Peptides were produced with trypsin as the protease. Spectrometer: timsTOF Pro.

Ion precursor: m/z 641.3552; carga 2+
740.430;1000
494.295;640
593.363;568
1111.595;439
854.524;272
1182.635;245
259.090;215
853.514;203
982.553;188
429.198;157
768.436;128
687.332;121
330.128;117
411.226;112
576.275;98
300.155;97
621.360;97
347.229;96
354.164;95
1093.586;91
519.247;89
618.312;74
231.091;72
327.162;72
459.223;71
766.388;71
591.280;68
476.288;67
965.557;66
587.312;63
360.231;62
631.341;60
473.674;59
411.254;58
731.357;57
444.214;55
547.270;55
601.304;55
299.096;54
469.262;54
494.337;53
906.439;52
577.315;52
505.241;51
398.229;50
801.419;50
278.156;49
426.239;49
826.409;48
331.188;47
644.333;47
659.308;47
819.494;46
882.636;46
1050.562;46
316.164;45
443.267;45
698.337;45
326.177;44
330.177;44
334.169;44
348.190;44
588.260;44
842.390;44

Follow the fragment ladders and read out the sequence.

The precursor sits at m/z 641.3552 with charge 2+, so the neutral mass is 1280.696 Da.

From the C-terminus, the y series, with water plus one proton (19.018) as its origin:
y? 347.229: +328.211 = residues not identified by this step
y? 494.295: +147.066 = F
y? 593.363: +99.068 = V
y? 740.430: +147.067 = F
y? 853.514: +113.084 = L/I
y? 982.553: +129.039 = E
y? 1111.595: +129.042 = E
y? 1182.635: +71.040 = A
MH+ minus the last y ion: 99.07 = V

b series (read from the N-terminus; start 1.007, a proton):
b? 300.155: +299.148 = maybe L/I + W; order not shown
b? 429.198: +129.043 = E

Combined: VAEELFVF<328.211>. These steps give only the mass of each gap. Read L as L or I.

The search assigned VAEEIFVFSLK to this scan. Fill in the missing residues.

Gap 328.211 -> SLK (328.211)
Whole peptide: calculated 1280.702 Da, measured 1280.696.

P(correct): 99%
Interpreted peaks: {"int(EE)": 259.090, "b(3)+": 300.155, "int(AEE)": 330.128, "y(3)+": 347.229, "int(FSL)": 348.190, "b(4)+": 429.198, "y(4)-H2O+": 476.288, "y(4)+": 494.295, "y(5)+": 593.363, "y(6)+": 740.430, "y(7)+": 853.514, "y(8)+": 982.553, "y(9)-H2O+": 1093.586, "y(9)+": 1111.595, "y(10)+": 1182.635}